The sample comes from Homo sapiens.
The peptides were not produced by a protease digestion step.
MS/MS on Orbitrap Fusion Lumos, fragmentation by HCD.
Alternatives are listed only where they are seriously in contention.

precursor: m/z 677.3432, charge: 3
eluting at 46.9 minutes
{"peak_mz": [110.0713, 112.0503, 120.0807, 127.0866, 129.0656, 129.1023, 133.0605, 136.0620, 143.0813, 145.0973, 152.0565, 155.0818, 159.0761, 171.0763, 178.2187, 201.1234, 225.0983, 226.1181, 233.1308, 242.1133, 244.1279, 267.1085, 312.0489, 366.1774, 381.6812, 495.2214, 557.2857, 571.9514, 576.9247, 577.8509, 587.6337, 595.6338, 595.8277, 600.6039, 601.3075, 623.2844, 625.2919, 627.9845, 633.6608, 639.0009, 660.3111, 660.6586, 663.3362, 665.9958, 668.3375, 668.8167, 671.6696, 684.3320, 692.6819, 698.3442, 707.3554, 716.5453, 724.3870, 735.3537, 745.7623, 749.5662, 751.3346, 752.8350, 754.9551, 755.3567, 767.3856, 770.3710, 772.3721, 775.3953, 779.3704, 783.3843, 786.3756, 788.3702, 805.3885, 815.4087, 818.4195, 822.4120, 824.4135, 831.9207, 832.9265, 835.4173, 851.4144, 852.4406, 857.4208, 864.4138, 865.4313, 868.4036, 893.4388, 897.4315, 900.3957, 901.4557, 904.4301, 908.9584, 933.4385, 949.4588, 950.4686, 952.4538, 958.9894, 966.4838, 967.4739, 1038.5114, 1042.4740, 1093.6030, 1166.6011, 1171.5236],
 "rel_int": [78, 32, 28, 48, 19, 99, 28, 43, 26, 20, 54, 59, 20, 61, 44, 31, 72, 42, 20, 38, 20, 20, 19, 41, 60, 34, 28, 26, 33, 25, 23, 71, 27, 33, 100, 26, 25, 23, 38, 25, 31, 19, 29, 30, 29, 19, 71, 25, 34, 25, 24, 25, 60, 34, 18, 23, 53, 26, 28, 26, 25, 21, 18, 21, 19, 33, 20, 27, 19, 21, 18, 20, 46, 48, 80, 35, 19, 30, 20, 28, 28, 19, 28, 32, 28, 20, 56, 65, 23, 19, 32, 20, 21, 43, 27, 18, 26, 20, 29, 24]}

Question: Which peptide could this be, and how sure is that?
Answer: DLHEQQLSLNQHNRALN
Confidence: 99%

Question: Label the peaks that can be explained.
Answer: y15+++ 601.3075 | y14++ 832.9265 | imm. H 110.0713 | p-NH3+++ 671.6696 | y6 724.3870 | b6 751.3346 | y14-NH3++ 824.4135 | y8 966.4838 | b3 366.1774 | y7-NH3 835.4173 | b4 495.2214 | a2 201.1234 | y7 852.4406 | y10 1166.6011 | y1 133.0605 | b7 864.4138 | b5 623.2844 | y16+++ 639.0009 | y6-NH3 707.3554 | b8-H2O 933.4385 | b13-H2O++ 770.3710 | y15++ 901.4557 | b14++ 857.4208 | y8-NH3 949.4588 | b13++ 779.3704